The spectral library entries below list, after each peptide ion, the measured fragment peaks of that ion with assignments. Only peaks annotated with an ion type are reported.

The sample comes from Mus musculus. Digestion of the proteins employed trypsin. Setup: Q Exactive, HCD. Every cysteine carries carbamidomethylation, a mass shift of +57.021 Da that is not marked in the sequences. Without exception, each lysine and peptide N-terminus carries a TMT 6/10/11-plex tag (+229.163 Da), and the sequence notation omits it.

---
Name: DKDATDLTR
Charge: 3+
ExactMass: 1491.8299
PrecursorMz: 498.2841
peaks:
  112.087: 5.7  # R-NH3 immonium
  158.093: 13.0  # y1-NH3
  175.119: 39.2  # y1
  215.139: 2.1  # internal-LT
  229.119: 2.2  # internal-DL
  230.170: 32.9  # whole tag
  259.141: 7.9  # y2-NH3
  270.109: 3.6  # internal-DAT-H2O
  276.167: 4.8  # y2
  288.119: 5.8  # internal-DAT
  345.198: 20.8  # b1
  351.731: 6.9  # b2²⁺
  372.224: 3.4  # y3-NH3
  389.251: 44.9  # y3
  409.245: 100.0  # b3²⁺
  444.763: 6.2  # b4²⁺
  473.294: 5.4  # internal-KD
  492.281: 1.7  # p-H2O³⁺
  495.288: 1.7  # b5²⁺
  552.801: 39.7  # b6²⁺
  574.829: 4.7  # y8²⁺
  605.326: 2.2  # y5
  609.346: 1.9  # b7²⁺
  658.353: 2.0  # y6-H2O
  676.362: 45.0  # y6
  791.388: 2.3  # y7
Confidence: 99%

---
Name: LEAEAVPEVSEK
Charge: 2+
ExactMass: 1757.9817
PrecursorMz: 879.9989
peaks:
  102.055: 1.7  # E immonium
  199.108: 2.9  # internal-PE-CO
  201.087: 3.1  # internal-EA
  227.103: 8.7  # internal-PE
  230.170: 100.0  # whole tag
  272.124: 1.4  # internal-AEA
  315.259: 21.6  # a1
  326.171: 4.4  # internal-VPE
  343.254: 28.6  # b1
  376.276: 37.2  # y1
  444.302: 10.1  # a2
  472.297: 41.1  # b2
  487.308: 2.2  # y2-H2O
  505.319: 10.4  # y2
  515.339: 5.3  # a3
  542.247: 1.3  # internal-PEVSE
  543.334: 19.3  # b3
  574.341: 2.1  # y3-H2O
  592.351: 24.4  # y3
  644.382: 11.0  # a4
  672.377: 59.4  # b4
  691.419: 15.2  # y4
  715.420: 7.8  # a5
  725.401: 1.1  # b5-H2O
  743.414: 71.0  # b5
  802.445: 1.0  # y5-H2O
  814.487: 7.5  # a6
  820.463: 2.6  # y5
  842.482: 33.6  # b6
  870.992: 1.3  # p-H2O²⁺
  871.499: 2.1  # p-H2O²⁺ isotope
  899.505: 3.5  # y6-H2O
  917.514: 58.9  # y6
  1016.584: 5.5  # y7
  1068.578: 2.3  # b8
  1087.620: 4.1  # y8
  1216.668: 1.5  # y9
  1217.669: 1.6  # y9 isotope
  1287.703: 2.1  # y10
  1288.704: 2.9  # y10 isotope
  1416.739: 1.2  # y11
  1417.745: 1.5  # y11 isotope
Confidence: 99%